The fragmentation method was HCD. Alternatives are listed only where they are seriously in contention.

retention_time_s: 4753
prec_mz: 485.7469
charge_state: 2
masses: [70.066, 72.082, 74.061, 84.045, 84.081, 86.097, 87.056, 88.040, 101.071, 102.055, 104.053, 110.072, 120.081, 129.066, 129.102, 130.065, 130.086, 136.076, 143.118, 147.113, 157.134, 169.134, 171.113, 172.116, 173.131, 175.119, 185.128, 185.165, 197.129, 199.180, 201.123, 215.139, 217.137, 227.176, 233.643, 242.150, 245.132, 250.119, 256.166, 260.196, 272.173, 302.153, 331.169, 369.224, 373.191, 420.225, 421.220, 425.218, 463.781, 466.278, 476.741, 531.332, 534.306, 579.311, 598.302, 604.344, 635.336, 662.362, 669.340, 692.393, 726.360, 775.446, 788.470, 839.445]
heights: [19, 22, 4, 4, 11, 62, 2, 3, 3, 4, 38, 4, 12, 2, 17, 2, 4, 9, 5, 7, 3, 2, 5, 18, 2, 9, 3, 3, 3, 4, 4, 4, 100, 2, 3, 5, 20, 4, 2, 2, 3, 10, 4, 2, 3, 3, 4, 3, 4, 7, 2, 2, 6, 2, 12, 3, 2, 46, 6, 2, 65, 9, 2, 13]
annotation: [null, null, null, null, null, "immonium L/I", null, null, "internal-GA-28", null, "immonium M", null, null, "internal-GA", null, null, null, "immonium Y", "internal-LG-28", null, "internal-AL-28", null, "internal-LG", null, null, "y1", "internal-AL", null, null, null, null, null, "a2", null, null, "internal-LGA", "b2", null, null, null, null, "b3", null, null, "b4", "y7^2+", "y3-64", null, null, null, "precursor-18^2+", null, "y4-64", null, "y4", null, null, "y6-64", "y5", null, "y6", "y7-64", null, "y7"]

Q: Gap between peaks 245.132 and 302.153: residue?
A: The observed gap, 57.021, agrees with the residue mass of glycine (G), 57.021.

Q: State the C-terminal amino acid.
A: Arginine, symbol R.

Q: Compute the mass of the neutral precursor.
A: The calculation (m/z − 1.00728) × 2 returns 969.479 Da.

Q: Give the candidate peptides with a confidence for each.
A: MLGALYM[Oxidation]R
Probability: 98%

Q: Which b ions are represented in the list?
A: b2, b3 and b4.